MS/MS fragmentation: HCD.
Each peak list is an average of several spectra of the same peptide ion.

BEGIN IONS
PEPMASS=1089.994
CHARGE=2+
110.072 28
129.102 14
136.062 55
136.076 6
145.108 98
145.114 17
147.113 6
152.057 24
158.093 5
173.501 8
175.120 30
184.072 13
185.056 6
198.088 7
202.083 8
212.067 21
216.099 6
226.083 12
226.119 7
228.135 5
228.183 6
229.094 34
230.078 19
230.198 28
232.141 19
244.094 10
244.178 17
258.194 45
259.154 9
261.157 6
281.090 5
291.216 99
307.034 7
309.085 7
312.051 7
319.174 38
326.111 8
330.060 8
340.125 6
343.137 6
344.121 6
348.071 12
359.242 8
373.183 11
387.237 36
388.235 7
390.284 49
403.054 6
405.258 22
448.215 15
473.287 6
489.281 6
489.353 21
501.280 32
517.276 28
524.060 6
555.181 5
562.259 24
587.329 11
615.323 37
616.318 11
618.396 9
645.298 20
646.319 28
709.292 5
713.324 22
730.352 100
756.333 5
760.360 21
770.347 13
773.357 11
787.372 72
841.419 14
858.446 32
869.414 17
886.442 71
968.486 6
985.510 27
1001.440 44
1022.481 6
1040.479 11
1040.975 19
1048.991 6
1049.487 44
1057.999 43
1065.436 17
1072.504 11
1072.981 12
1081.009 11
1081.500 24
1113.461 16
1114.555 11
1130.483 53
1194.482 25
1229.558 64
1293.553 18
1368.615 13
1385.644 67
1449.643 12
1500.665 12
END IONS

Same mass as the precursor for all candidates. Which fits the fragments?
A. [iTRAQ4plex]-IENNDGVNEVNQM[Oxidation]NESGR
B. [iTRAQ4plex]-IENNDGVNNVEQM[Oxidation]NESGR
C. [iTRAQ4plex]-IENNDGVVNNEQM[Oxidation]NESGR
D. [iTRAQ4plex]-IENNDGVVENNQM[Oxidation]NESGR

Best fit: D

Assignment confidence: 99%
Annotation: y1 +R (175.120), y2 +G (232.141), y3 +S (319.174), y4 +E (448.215), y5 +N (562.259), y6 +M[Oxidation] (709.292), y9 +NNQ (1065.436), y10 +E (1194.482), y11 +V (1293.553), y13 +GV (1449.643), b1 +[iTRAQ4plex]-I (258.194), b2 +E (387.237), b3 +N (501.280), b4 +N (615.323), b5 +D (730.352), b6 +G (787.372), b7 +V (886.442), b8 +V (985.510), b9 +E (1114.555), y1-NH3 (158.093), y6-CH4SO (645.298), y7-CH4SO (773.357), y9-CH4SO (1001.440), y10-CH4SO (1130.483), y11-CH4SO (1229.558), y13-CH4SO (1385.644), y14-CH4SO (1500.665), b5-NH3 (713.324), b6-NH3 (770.347), b7-NH3 (869.414), b8-NH3 (968.486), a1 (230.198), a2 (359.242), a3 (473.287), a4 (587.329), a7 (858.446), parent-CH4SO²⁺ (1057.999), int NND (344.121), tag ion (145.108), b2+i (388.235), b4+i (616.318)